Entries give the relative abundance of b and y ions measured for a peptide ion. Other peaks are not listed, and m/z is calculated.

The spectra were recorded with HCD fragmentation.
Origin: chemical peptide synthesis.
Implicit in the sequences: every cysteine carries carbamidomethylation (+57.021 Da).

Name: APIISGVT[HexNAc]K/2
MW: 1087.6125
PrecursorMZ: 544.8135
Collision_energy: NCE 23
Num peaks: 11
169.097 91 b2
282.181 100 b3
395.265 63 b4
482.297 21 b5
509.295 20 y8²⁺
539.319 7 b6
607.330 29 y4
638.387 38 b7
694.362 89 y5
807.446 76 y6
920.530 46 y7

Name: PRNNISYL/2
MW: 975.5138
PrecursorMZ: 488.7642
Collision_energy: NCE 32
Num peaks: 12
132.102 39 y1
241.627 9 b4²⁺
254.161 7 b2
295.165 46 y2
298.169 11 b5²⁺
341.685 23 b6²⁺
368.204 3 b3
423.217 4 b7²⁺
482.247 58 b4
595.331 39 b5
682.363 100 b6
845.426 43 b7

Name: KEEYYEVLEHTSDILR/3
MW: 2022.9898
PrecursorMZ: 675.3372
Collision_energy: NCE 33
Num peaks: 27
175.119 48 y1
258.145 16 b2
288.203 12 y2
387.187 13 b3
401.287 57 y3
421.230 45 y7²⁺
485.751 6 y8²⁺
516.314 10 y4
542.293 12 y9²⁺
550.251 10 b4
591.828 9 y10²⁺
603.346 55 y5
656.349 4 y11²⁺
660.809 3 b10²⁺
704.394 100 y6
713.314 7 b5
737.880 10 y12²⁺
812.362 4 b13²⁺
819.412 7 y13²⁺
841.453 64 y7
883.933 4 y14²⁺
941.425 26 b7
970.495 46 y8
1054.509 9 b8
1083.579 30 y9
1182.648 13 y10
1311.690 6 y11

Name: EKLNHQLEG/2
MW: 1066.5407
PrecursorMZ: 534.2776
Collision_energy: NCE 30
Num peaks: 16
205.082 41 y2
258.145 15 b2
318.166 30 y3
371.229 26 b3
375.698 52 b6²⁺
432.240 52 b7²⁺
446.225 19 y4
469.756 33 y8²⁺
485.272 15 b4
496.762 100 b8²⁺
583.283 30 y5
622.331 44 b5
697.326 33 y6
750.389 41 b6
810.410 70 y7
863.473 48 b7

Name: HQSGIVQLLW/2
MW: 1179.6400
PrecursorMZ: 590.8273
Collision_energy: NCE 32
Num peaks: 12
205.097 46 y1
266.125 9 b2
311.669 24 b6²⁺
318.181 23 y2
375.698 12 b7²⁺
410.178 4 b4
432.240 4 b8²⁺
523.262 53 b5
622.331 46 b6
750.389 100 b7
863.473 66 b8
976.557 20 b9

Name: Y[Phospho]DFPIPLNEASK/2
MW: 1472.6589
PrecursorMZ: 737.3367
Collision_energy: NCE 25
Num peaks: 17
147.113 1 y1
234.145 2 y2
305.182 2 y3
359.064 13 b2
379.706 3 y7²⁺
434.225 2 y4
484.774 9 y9²⁺
506.132 12 b3
548.267 3 y5
558.308 20 y10²⁺
603.185 11 b4
661.352 1 y6
716.269 10 b5
758.404 100 y7
871.488 6 y8
968.541 55 y9
1115.609 2 y10

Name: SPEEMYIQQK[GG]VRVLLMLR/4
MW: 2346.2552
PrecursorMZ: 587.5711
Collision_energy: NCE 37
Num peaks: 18
175.119 22 y1
185.092 8 b2
288.203 3 y2
314.135 5 b3
419.243 7 y3
443.177 15 b4
450.794 3 y7²⁺
500.328 20 y8²⁺
532.328 8 y4
574.218 25 b5
621.397 33 y9²⁺
645.412 8 y5
685.427 82 y10²⁺
737.281 18 b6
749.456 100 y11²⁺
805.998 19 y12²⁺
887.530 14 y13²⁺
953.050 8 y14²⁺

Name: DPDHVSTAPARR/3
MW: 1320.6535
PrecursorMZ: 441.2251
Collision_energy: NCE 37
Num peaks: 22
175.119 59 y1
213.087 22 b2
250.159 34 y4²⁺
285.677 12 y5²⁺
326.140 1 b6²⁺
328.114 4 b3
331.220 2 y2
336.201 10 y6²⁺
379.717 100 y7²⁺
402.257 4 y3
429.251 99 y8²⁺
465.173 7 b4
497.781 77 y9²⁺
499.310 31 y4
555.294 41 y10²⁺
564.241 4 b5
570.347 8 y5
603.821 2 y11²⁺
651.273 2 b6
671.395 7 y6
758.427 27 y7
857.495 7 y8

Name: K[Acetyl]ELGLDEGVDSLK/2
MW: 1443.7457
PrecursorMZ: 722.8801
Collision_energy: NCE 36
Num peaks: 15
147.113 18 y1
260.197 10 y2
300.155 100 b2
347.229 35 y3
413.239 30 b3
462.256 45 y4
470.261 5 b4
561.324 9 y5
618.346 37 y6
747.388 34 y7
862.415 41 y8
975.499 17 y9
1032.521 74 y10
1145.605 62 y11
1274.647 15 y12

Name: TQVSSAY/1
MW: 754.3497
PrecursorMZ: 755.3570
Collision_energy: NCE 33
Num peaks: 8
182.081 6 y1
230.114 100 b2
253.118 7 y2
329.182 26 b3
340.150 3 y3
416.214 5 b4
427.182 3 y4
574.283 3 b6

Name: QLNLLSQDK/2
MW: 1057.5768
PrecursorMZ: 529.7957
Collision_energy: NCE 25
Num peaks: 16
147.113 7 y1
242.150 23 b2
262.140 11 y2
352.203 1 y6²⁺
356.193 7 b3
390.198 9 y3
409.224 6 y7²⁺
465.766 1 y8²⁺
469.277 5 b4
477.230 100 y4
582.361 2 b5
590.314 82 y5
703.398 24 y6
817.441 58 y7
912.479 2 b8
930.525 6 y8

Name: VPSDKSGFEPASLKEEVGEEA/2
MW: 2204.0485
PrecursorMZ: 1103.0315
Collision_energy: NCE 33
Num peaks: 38
197.128 37 b2
219.098 16 y2
284.160 14 b3
348.140 3 y3
399.187 43 b4
405.162 8 y4
504.230 15 y5
527.282 54 b5
601.788 7 b12²⁺
614.314 31 b6
633.273 5 y6
671.336 13 b7
722.378 6 b14²⁺
762.315 7 y7
786.899 18 b15²⁺
818.404 31 b8
851.420 54 b16²⁺
890.410 47 y8
900.954 23 b17²⁺
903.941 4 y17²⁺
947.447 100 b9
961.455 4 y18²⁺
993.986 18 b19²⁺
1003.494 14 y9
1044.500 13 b10
1053.497 28 y20²⁺
1058.508 10 b20²⁺
1090.526 12 y10
1115.537 17 b11
1202.569 14 b12
1258.616 56 y12
1315.653 19 b13
1387.659 9 y13
1443.748 6 b14
1572.790 4 b15
1591.749 6 y15
1678.781 8 y16
1701.833 4 b16

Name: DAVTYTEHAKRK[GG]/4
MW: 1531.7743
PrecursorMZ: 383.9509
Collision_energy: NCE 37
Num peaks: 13
187.071 51 b2
261.156 5 y1
377.228 62 y5²⁺
417.257 15 y2
441.749 10 y6²⁺
492.273 43 y7²⁺
545.352 28 y3
573.804 21 y8²⁺
616.389 100 y4
624.328 4 y9²⁺
753.448 55 y5
882.490 23 y6
983.538 21 y7